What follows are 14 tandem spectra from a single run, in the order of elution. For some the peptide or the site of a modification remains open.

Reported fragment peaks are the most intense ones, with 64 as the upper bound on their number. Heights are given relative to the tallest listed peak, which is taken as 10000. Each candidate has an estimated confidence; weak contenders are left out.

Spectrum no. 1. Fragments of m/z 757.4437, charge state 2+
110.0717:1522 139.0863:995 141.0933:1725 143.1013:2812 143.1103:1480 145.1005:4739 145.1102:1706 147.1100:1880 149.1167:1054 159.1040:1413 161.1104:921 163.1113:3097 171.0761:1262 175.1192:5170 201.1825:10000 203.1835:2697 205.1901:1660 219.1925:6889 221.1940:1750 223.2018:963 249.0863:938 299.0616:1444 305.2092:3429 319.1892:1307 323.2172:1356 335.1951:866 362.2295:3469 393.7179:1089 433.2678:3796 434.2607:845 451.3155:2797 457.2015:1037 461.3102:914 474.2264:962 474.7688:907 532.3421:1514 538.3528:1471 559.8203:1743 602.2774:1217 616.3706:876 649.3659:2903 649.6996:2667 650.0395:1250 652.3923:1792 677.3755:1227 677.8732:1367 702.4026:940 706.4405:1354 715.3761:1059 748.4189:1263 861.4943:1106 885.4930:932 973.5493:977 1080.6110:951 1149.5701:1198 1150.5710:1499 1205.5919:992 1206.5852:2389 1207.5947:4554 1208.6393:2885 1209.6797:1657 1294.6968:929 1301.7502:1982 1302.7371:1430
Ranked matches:
* (itraq8)-QVTLDSNK(itraq8) as its M+1 isotope 0.40
* anything else 0.60
Neutral mass: 1512.873 Da (M+1 peak)
Peaks accounted for:
305.2092: tag ion
433.2678: b1
451.3155: y1
532.3421: b2
652.3923: y3
748.4189: precursor-NH3++
861.4943: b5
1080.6110: y7

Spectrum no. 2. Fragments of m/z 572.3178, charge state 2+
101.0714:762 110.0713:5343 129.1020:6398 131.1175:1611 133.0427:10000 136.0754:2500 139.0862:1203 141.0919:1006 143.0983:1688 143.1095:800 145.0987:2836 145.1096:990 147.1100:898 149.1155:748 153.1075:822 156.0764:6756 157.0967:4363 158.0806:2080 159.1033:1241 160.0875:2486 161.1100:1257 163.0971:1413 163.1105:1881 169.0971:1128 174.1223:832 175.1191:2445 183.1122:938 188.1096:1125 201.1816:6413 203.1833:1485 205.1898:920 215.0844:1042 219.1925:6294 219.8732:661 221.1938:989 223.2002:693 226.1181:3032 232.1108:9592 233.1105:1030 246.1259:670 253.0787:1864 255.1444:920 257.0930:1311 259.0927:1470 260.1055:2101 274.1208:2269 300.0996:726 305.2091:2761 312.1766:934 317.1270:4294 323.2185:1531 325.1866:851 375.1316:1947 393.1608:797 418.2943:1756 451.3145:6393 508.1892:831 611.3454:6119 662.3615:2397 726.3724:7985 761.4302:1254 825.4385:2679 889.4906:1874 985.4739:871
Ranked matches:
* (itraq8)-IEDVQVH 0.55
* anything else 0.45
Neutral mass: 1142.621 Da
Peaks accounted for:
101.0714: imm. Q
110.0713: imm. H
156.0764: y1
255.1444: y2
305.2091: tag ion
418.2943: b1
662.3615: b3
761.4302: b4
889.4906: b5

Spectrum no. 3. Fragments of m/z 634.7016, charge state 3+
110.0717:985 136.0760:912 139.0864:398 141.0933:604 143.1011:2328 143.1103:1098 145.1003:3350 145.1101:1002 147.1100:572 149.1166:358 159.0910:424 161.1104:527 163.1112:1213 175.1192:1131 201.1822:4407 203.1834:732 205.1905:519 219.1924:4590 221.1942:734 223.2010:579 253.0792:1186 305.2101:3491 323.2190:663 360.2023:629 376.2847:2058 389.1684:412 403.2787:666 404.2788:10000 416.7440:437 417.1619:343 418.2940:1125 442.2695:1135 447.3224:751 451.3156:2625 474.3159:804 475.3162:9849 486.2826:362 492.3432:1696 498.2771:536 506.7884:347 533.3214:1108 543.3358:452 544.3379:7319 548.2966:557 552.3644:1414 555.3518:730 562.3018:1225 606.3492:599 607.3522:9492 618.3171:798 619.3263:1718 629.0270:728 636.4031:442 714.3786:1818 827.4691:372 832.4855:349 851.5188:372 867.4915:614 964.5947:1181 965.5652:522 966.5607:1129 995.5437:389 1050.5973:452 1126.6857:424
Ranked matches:
* (itraq8)-REELYQNLTK(itraq8) 0.90
Share of listed intensity explained: 14%; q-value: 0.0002; Species: Penaeus vannamei; Neutral mass: 1901.083 Da; Cleavage: one end was not made by the enzyme
Peaks accounted for:
136.0760: imm. Y
305.2101: tag ion
360.2023: b3++
416.7440: b4++
451.3156: y1
498.2771: b5++
552.3644: y2
562.3018: b6++
619.3263: b7++
629.0270: precursor-NH3+++
832.4855: b4
995.5437: b5

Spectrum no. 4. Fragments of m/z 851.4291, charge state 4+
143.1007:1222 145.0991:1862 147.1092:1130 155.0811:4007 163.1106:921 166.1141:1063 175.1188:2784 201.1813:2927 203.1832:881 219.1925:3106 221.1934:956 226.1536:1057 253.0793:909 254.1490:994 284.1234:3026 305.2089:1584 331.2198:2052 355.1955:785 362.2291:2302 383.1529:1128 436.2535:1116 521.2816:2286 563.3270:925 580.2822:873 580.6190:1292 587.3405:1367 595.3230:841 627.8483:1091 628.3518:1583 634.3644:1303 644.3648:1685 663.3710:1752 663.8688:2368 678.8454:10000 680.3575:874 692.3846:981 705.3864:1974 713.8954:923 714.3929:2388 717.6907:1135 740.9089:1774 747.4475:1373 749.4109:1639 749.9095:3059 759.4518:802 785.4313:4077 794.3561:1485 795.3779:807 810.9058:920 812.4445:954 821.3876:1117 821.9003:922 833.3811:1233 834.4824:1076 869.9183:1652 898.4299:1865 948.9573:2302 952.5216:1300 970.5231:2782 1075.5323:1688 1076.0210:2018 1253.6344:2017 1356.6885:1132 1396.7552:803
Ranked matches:
* (itraq8)-GPQGPAGTPGEPGVTGPP(ox)GDPGEAGADITVDRR 0.35
* anything else 0.65
Neutral mass: 3401.687 Da
Peaks accounted for:
166.1141: y2++
175.1188: y1
254.1490: int. PGV
284.1234: int. PGE
331.2198: y2
355.1955: int. PGVT
362.2291: b1
383.1529: int. PP(ox)GD
580.2822: y17+++
580.6190: y17+++ isotope
587.3405: b3
628.3518: y5-H2O
644.3648: b4
678.8454: y13++
759.4518: y6
812.4445: b6
821.3876: y16++
869.9183: y17++
898.4299: y18++
948.9573: y19++
952.5216: b8-H2O
970.5231: b8
1075.5323: y22++
1253.6344: b11
1356.6885: y13

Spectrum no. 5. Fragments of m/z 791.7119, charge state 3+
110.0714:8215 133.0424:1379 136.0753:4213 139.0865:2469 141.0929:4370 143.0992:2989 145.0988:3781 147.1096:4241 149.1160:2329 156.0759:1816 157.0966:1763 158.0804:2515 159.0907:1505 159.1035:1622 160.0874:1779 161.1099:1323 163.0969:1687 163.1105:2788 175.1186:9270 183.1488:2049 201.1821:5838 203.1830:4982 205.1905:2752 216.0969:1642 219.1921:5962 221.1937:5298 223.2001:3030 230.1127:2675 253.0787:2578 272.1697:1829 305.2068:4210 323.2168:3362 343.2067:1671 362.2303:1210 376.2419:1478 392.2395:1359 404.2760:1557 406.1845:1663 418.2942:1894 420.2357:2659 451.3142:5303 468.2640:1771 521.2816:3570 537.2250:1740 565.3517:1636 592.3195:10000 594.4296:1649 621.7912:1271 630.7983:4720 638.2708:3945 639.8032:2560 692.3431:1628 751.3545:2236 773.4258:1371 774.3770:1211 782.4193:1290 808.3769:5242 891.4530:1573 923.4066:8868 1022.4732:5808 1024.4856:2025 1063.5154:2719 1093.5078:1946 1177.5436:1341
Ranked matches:
* (itraq8)-SEAPTTGDNTAVN(deam)GLTMAC(cam)R as its M+2 isotope 0.90
Share of listed intensity explained: 31%; Species: Penaeus vannamei; Neutral mass: 2372.114 Da (M+2 peak)
Peaks accounted for:
133.0424: imm. C(cam)
175.1186: y1
392.2395: b1
406.1845: y3
521.2816: b2
537.2250: y4
592.3195: b3
638.2708: y5
751.3545: y6
808.3769: y7
923.4066: y8
1022.4732: y9
1063.5154: b8
1093.5078: y10
1177.5436: b9

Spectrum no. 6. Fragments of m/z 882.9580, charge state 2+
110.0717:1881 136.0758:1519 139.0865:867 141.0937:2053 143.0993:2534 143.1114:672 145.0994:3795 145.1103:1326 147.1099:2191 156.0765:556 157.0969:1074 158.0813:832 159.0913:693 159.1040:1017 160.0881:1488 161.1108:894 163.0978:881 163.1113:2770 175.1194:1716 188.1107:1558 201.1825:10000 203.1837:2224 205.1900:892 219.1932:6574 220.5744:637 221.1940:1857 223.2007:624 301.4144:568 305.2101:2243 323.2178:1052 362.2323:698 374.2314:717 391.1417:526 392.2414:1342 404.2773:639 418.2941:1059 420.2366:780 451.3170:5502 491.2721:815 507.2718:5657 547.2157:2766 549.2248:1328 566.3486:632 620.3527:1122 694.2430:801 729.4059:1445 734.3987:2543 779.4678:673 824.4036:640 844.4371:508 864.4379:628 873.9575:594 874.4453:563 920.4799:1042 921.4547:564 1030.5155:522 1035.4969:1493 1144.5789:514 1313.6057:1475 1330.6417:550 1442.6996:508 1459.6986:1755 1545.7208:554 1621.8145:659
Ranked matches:
* (itraq8)-SDLNWDYDK(itraq8) as its M+1 isotope 0.99
Share of listed intensity explained: 29%; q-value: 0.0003; Species: Penaeus vannamei; Neutral mass: 1763.901 Da (M+1 peak)
Peaks accounted for:
136.0758: imm. Y
159.0913: imm. W
305.2101: tag ion
392.2414: b1
451.3170: y1
507.2718: b2
566.3486: y2
620.3527: b3
729.4059: y3
734.3987: b4
844.4371: y4
873.9575: precursor-NH3++
920.4799: b5
1030.5155: y5
1035.4969: b6
1144.5789: y6
1313.6057: b8

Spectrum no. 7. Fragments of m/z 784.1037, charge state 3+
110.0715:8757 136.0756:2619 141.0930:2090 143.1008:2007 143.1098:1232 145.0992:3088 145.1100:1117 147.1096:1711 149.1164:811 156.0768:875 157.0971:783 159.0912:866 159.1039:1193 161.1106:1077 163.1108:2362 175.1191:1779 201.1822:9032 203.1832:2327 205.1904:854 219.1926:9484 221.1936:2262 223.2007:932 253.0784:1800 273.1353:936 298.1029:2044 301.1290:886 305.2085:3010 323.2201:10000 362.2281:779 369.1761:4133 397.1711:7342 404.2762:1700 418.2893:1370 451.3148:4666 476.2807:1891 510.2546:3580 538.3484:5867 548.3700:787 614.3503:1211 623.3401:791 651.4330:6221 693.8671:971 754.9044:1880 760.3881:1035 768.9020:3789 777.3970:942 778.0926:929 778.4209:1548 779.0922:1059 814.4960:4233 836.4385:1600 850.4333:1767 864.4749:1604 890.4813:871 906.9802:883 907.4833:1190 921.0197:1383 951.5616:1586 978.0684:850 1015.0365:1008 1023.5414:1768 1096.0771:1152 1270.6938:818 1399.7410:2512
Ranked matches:
* (itraq8)-QGEVLLSQQ(-nh3)EHYLSK(itraq8) 0.10
* (itraq8)-Q(-nh3)GEVLLSQQEHYLSK(itraq8) 0.10
* (itraq8)-QGEVLLSQ(-nh3)QEHYLSK(itraq8) 0.10
* anything else 0.70
These differ only in where the modification sits.
Neutral mass: 2349.289 Da
Peaks accounted for under the best match:
110.0715: imm. H
136.0756: imm. Y
451.3148: y1
476.2807: y5++
538.3484: y2
651.4330: y3
760.3881: b11-NH3++
768.9020: b11++
778.0926: precursor-H2O+++
778.4209: precursor-NH3+++
814.4960: y4
850.4333: b12++
906.9802: b13++
907.4833: b13++ isotope
951.5616: y5
1270.6938: b9
1399.7410: b10

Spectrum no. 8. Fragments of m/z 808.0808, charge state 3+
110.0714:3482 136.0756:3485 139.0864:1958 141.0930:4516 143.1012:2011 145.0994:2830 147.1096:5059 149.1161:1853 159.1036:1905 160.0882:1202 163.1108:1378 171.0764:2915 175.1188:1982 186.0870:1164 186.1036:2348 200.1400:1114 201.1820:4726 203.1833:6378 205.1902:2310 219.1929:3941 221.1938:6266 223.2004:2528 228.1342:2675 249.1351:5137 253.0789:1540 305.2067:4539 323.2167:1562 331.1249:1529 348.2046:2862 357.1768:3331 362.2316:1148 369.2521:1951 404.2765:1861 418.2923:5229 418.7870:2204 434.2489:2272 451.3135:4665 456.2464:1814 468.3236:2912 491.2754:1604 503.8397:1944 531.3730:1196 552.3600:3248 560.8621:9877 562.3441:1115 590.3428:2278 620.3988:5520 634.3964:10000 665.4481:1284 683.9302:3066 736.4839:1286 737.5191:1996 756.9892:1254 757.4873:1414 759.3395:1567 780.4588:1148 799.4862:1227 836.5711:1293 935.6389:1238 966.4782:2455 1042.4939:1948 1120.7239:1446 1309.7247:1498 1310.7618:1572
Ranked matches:
* (itraq8)-EGVFNDYGQQDEALTK(itraq8) 0.90
Share of listed intensity explained: 14%; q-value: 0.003; Species: Penaeus vannamei; Neutral mass: 2421.221 Da; Cleavage: one end was not made by the enzyme
Peaks accounted for:
136.0756: imm. Y
434.2489: b1
451.3135: y1
491.2754: b2
552.3600: y2
562.3441: a3
590.3428: b3
665.4481: y3
736.4839: y4
966.4782: b6

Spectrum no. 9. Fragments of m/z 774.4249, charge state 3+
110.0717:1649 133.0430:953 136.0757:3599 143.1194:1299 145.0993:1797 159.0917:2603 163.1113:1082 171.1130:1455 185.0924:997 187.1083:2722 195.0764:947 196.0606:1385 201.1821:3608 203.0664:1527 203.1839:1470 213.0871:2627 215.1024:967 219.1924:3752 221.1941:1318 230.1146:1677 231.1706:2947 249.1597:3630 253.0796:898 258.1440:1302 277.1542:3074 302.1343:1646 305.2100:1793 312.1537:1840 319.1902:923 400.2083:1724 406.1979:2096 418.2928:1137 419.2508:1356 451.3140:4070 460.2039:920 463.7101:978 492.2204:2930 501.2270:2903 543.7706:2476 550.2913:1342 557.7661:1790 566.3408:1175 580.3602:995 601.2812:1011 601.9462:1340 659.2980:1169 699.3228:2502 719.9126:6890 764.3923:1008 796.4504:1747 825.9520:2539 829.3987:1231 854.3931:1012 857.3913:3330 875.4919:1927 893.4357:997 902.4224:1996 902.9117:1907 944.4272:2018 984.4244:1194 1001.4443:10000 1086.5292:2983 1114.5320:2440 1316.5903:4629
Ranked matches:
* (itraq8)-NMVDELK(itraq8)PDVITQNP 0.99
Share of listed intensity explained: 16%; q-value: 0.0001; Neutral mass: 2320.253 Da; Cleavage: one end was not made by the enzyme
Peaks accounted for:
213.0871: y2-NH3
230.1146: y2
305.2100: tag ion
419.2508: b1
550.2913: b2
719.9126: b7++
764.3923: b4
825.9520: b9++
875.4919: b10++
893.4357: b5

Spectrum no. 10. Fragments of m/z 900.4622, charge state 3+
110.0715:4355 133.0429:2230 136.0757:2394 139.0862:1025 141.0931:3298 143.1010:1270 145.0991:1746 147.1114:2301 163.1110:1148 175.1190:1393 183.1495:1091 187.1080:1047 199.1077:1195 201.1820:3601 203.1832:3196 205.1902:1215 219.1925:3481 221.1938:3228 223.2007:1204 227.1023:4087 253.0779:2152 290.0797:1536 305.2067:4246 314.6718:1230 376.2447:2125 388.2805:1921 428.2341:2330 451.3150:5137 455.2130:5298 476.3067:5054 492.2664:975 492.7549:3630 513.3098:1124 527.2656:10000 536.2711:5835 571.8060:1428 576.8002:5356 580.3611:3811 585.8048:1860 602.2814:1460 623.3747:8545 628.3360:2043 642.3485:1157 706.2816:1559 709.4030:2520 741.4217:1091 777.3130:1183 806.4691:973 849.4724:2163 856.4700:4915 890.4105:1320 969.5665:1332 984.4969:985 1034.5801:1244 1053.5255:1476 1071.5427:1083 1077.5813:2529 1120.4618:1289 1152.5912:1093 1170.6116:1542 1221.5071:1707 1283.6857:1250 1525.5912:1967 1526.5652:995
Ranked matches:
* (itraq8)-AHDLNESVLGTC(cam)EIFEEK(itraq8) 0.99
Share of listed intensity explained: 46%; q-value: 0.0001; Species: Penaeus vannamei; Neutral mass: 2698.365 Da; Cleavage: one end was not made by the enzyme
Peaks accounted for:
110.0715: imm. H
133.0429: imm. C(cam)
187.1080: int. SV
290.0797: int. C(cam)E
314.6718: b3++
376.2447: b1
428.2341: b5++
451.3150: y1
492.7549: b6++
513.3098: b2
527.2656: b7-H2O++
536.2711: b7++
576.8002: b8-H2O++
580.3611: y2
585.8048: b8++
628.3360: b3
642.3485: b9++
709.4030: y3
741.4217: b4
856.4700: y4
969.5665: y5
984.4969: b6
1053.5255: b7-H2O
1071.5427: b7
1152.5912: b8-H2O
1170.6116: b8
1283.6857: b9

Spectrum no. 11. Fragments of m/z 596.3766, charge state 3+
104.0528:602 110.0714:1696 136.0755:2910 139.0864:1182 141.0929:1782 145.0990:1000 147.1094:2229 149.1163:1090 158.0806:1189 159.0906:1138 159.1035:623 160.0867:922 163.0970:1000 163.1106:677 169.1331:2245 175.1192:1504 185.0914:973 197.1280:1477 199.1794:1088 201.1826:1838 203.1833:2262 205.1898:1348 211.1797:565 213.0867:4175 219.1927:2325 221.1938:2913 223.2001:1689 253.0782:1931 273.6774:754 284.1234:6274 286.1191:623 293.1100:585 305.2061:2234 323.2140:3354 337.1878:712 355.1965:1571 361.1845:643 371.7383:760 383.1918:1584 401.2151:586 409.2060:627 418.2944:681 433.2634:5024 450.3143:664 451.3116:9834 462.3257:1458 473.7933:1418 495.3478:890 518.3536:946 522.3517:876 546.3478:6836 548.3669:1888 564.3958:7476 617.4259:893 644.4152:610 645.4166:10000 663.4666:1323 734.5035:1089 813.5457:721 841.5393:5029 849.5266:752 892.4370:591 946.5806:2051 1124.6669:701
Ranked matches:
* (itraq8)-QLVPVPDAVLK(itraq8) 0.99
Share of listed intensity explained: 57%; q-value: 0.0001; Species: Penaeus vannamei; Neutral mass: 1786.108 Da; Cleavage: one end was not made by the enzyme
Peaks accounted for:
169.1331: int. VP-CO
185.0914: int. PD-CO
197.1280: int. VP
213.0867: int. PD
284.1234: int. PDA
383.1918: int. VPDA
409.2060: int. PVPD
433.2634: b1
451.3116: y1
473.7933: y6++
518.3536: a2
546.3478: b2
564.3958: y2
617.4259: a3
645.4166: b3
663.4666: y3
734.5035: y4
813.5457: a5
841.5393: b5
849.5266: y5
946.5806: y6
1124.6669: b8

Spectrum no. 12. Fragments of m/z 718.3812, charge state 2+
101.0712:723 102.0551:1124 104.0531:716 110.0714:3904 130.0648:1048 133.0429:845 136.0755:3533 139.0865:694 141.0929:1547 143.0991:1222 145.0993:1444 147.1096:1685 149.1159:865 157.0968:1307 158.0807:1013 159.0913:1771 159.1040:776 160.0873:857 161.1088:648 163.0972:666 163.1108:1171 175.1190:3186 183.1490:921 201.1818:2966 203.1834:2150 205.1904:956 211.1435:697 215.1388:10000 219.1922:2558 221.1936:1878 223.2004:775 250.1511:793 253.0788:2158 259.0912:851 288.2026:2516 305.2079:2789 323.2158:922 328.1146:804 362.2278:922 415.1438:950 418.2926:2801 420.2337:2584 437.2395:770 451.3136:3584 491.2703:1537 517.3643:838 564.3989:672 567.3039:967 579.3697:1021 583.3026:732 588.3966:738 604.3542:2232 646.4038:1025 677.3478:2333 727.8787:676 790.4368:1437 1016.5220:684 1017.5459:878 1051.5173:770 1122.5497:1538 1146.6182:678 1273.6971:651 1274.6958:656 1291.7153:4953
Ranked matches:
* (itraq8)-GWELTC(cam)AVPV 0.50
* (itraq8)-GWEITC(cam)AVPV 0.50
I/L variants: identical fragment masses.
Neutral mass: 1434.748 Da
Peaks accounted for under the best match:
102.0551: imm. E
133.0429: imm. C(cam)
159.0913: imm. W
215.1388: y2
362.2278: b1
677.3478: b3
790.4368: b4
1051.5173: b6
1122.5497: b7

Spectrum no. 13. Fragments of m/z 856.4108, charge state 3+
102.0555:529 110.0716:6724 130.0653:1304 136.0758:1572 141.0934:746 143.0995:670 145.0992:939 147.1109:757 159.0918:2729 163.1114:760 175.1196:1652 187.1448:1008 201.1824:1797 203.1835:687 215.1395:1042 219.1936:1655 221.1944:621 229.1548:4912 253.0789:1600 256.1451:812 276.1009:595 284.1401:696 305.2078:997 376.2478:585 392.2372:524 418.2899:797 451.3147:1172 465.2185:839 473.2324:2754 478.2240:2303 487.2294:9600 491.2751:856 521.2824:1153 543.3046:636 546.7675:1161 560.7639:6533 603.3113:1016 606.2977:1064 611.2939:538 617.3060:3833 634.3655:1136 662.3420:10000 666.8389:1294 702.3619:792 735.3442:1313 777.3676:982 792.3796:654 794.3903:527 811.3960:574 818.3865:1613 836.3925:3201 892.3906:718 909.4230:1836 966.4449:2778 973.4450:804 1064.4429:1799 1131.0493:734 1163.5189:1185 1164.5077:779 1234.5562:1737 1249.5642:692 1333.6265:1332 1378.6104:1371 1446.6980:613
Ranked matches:
* (itraq8)-ADDETHFLVAVGDDDPWGFR as its M+1 isotope 0.99
Share of listed intensity explained: 60%; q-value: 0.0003; Species: Penaeus vannamei; Neutral mass: 2566.211 Da (M+1 peak)
Peaks accounted for:
102.0555: imm. E
110.0716: imm. H
159.0918: imm. W
175.1196: y1
256.1451: int. PW-CO
284.1401: int. PW
376.2478: b1
478.2240: b6-H2O++
487.2294: b6++
491.2751: b2
560.7639: b7++
606.2977: b3
617.3060: b8++
662.3420: y5
666.8389: b9++
702.3619: b10++
735.3442: b4
777.3676: y6
818.3865: b5-H2O
836.3925: b5
892.3906: y7
973.4450: b6
1064.4429: y9
1163.5189: y10
1234.5562: y11
1333.6265: y12
1446.6980: y13

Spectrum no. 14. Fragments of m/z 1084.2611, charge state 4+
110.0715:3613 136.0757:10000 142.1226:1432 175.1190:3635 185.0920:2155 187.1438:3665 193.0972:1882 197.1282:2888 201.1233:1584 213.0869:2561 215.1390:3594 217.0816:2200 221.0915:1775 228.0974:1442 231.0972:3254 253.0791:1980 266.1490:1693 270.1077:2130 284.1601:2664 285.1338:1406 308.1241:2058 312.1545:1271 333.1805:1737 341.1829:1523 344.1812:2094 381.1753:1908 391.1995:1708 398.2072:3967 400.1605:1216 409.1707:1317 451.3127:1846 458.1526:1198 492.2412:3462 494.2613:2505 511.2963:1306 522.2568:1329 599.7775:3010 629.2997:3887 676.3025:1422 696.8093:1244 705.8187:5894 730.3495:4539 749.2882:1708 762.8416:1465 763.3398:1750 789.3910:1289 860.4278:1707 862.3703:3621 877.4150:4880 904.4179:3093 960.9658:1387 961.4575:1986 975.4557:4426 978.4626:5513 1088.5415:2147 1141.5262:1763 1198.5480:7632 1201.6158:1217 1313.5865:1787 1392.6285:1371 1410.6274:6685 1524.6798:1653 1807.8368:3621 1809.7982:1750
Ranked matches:
* LTSGYGSDSEVTELLDAYDFHILPSVNPDGYTFTHTSER 0.90
Share of listed intensity explained: 75%; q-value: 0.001; Species: Penaeus vannamei; Neutral mass: 4333.015 Da
Peaks accounted for:
110.0715: imm. H
136.0757: imm. Y
175.1190: y1
185.0920: int. PS
187.1438: a2
193.0972: int. GY-CO
197.1282: b2-H2O
201.1233: int. VT
213.0869: int. PD
215.1390: b2
217.0816: int. SE
221.0915: int. GY
231.0972: int. TE
270.1077: int. PDG
284.1601: b3-H2O
285.1338: int. FH
308.1241: int. SGY
341.1829: b4-H2O
344.1812: int. TEL
400.1605: int. DFH
409.1707: int. TSGY
492.2412: y4
494.2613: a5
522.2568: b5
599.7775: y10++
629.2997: y5
696.8093: y12-H2O++
705.8187: y12++
730.3495: y6
762.8416: y13++
763.3398: y13++ isotope
877.4150: y7
904.4179: y16++
960.9658: y17++
978.4626: y8
1141.5262: y9
1198.5480: y10
1313.5865: y11
1392.6285: y12-H2O
1410.6274: y12
1524.6798: y13
1807.8368: y16

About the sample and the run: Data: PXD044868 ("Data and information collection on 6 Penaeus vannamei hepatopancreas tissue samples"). The sample comes from Penaeus vannamei. Experimental condition: material: hepatopancreas; treatment: white spot syndrome virus infection; time: 12 h post infection. For digestion, trypsin was used. Analysis was carried out on Q Exactive HF.